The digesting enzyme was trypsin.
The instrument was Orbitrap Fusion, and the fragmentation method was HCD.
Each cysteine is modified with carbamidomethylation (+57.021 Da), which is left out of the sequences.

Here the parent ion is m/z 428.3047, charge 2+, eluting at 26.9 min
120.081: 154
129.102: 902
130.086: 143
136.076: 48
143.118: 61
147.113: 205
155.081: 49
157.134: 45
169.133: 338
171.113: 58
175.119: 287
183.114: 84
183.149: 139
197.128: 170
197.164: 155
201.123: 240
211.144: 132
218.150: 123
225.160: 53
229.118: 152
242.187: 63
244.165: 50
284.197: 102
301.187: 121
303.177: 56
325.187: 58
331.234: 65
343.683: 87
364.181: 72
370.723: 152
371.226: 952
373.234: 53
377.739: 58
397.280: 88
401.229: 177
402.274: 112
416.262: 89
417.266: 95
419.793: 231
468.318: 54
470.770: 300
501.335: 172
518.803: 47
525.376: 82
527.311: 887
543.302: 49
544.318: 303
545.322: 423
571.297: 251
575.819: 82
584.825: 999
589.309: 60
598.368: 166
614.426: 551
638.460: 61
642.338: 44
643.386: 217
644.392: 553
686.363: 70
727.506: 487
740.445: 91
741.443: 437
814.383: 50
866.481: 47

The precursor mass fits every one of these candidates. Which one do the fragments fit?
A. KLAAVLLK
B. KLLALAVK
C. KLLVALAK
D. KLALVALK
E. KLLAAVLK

C
Matches (b and y ions) = 4 for A, 5 for B, 10 for C, 6 for D and 5 for E.

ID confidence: 99%
Peak assignments: 129.10 -> y1-H2O; 614.43 -> y6; 727.51 -> y7; 201.12 -> y2-NH3; 419.79 -> precursor-NH3++; 147.11 -> y1; 501.34 -> y5; 130.09 -> y1-NH3; 218.15 -> y2; 402.27 -> y4; 284.20 -> int. LVA; 397.28 -> int. LLVA; 525.38 -> b5; 331.23 -> y3; 242.19 -> b2; 638.46 -> b6; 225.16 -> b2-NH3
Looks chimeric with: IPVQLQR/2 at m/z 427.27, with 175.12 -> y1; 211.14 -> b2; 303.18 -> y2; 416.26 -> y3; 544.32 -> y4; 643.39 -> y5; 740.45 -> y6